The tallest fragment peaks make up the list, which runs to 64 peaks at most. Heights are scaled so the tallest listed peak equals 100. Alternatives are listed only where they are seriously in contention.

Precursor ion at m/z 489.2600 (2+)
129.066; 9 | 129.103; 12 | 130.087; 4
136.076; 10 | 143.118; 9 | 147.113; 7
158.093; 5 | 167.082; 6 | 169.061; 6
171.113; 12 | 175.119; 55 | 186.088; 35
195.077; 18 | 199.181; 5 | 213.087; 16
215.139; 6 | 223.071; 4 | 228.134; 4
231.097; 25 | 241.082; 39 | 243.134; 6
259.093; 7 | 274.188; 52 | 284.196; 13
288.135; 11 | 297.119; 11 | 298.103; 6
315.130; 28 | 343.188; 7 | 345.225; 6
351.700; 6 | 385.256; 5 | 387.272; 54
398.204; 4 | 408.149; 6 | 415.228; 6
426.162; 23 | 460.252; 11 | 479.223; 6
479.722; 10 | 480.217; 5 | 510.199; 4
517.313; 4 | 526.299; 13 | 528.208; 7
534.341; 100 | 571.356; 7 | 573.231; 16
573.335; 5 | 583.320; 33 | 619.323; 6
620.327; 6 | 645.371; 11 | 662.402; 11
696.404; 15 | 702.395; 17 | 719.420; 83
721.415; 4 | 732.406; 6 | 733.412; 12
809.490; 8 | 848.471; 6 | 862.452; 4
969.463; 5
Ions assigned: y1 at 175.119, y2 at 274.188, y3 at 387.272, y4 at 534.341, y5 at 662.402, y6 at 719.420, y7 at 848.471, b2 at 259.093, y1-NH3 at 158.093, y4-NH3 at 517.313, y5-NH3 at 645.371, y6-NH3 at 702.395, y6-NH3²⁺ at 351.700, b2-H2O at 241.082, b3-H2O at 298.103, b4-H2O at 426.162, b5-H2O at 573.231, a2 at 231.097, int. GQ at 186.088, int. EGQ-H2O at 297.119, int. EGQ at 315.130
Ranking:
#1 EEGQFLVR, 90%
Chemical formula: C43H68N12O14 | Calculated monoisotopic mass: 976.4978 Da | Matched intensity: 62% | Bond coverage: 7 of 7 | Protein match: Guanylate cyclase soluble subunit beta-1 (GUCY1B1, Q02153) | Organism: Homo sapiens | Observed mass: 976.505 Da

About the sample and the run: This sample is of Homo sapiens origin. Fragmentation was carried out by HCD.